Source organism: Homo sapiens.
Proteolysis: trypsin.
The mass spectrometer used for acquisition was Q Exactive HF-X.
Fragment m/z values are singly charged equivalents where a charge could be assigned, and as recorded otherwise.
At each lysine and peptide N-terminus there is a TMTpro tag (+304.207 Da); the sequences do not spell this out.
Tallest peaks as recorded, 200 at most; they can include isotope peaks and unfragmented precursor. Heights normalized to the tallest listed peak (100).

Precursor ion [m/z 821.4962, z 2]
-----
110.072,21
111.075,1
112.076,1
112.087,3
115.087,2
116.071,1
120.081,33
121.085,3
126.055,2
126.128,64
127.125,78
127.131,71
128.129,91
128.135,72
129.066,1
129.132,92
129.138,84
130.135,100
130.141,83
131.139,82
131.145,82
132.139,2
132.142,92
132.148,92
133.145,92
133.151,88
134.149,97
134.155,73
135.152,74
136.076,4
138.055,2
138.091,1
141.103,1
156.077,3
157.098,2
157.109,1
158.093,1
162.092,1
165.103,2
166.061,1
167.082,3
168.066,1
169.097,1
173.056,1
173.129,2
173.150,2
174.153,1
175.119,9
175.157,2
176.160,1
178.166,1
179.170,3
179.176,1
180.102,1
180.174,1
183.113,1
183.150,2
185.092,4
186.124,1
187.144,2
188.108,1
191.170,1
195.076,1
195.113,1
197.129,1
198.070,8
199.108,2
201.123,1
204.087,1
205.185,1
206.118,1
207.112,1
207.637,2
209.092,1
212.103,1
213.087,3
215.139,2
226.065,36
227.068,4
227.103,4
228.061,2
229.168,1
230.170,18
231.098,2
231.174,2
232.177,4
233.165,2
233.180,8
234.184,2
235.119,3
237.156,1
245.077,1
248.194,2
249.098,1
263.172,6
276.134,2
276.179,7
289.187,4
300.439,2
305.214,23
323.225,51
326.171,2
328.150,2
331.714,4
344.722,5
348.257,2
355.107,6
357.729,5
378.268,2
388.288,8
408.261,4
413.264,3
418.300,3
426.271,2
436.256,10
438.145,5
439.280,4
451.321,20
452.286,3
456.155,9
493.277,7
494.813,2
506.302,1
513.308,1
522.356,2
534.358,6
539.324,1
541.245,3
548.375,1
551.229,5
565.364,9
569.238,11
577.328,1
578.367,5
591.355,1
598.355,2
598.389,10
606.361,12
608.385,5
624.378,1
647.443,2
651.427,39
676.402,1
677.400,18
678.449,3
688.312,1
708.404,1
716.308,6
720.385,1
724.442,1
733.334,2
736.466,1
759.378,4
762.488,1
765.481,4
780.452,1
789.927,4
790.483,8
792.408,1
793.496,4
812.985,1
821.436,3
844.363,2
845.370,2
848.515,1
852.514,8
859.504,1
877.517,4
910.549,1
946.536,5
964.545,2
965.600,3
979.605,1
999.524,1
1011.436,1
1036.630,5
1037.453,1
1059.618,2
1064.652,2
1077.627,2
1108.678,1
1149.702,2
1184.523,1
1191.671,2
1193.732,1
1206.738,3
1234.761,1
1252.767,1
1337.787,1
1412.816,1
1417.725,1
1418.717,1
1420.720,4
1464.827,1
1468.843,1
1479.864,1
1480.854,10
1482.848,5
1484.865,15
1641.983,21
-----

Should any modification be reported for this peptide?
No.

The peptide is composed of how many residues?
The peptide is 10 residues long.

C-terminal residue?
Lysine (K).

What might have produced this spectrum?
#1 MGLALSSLNK, probability 99%

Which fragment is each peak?
- reporter, 130.135
- reporter, 134.149
- reporter, 132.148
- reporter, 133.145
- reporter, 129.132
- reporter, 132.142
- reporter, 128.129
- reporter, 133.151
- reporter, 129.138
- reporter, 130.141
- reporter, 131.139
- reporter, 131.145
- reporter, 127.125
- reporter, 135.152
- reporter, 134.155
- reporter, 128.135
- reporter, 127.131
- reporter, 126.128
- intact tag, 305.214
- prec, 1641.983
- y1, 451.321
- b4, 677.400
- b3, 606.361
- b1, 436.256
- y2, 565.364
- y5, 852.514
- b5, 790.483
- b2, 493.277
- y7, 1036.630
- a3, 578.367
- b7-H2O, 946.536
- b6, 877.517
- y4, 765.481
- a1, 408.261
- y9, 1206.738
- y6, 965.600
- y3, 678.449
- b7, 964.545
- b8-H2O, 1059.618
- b9, 1191.671
- b8, 1077.627
- reporter, 132.139
- a5, 762.488
- b6-H2O, 859.504
- prec-NH3++, 812.985

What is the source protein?
Small glutamine-rich tetratricopeptide repeat-containing protein alpha (SGTA, O43765), residues 165 to 174.

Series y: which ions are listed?
y1, y2, y3, y4, y5, y6, y7 and y9.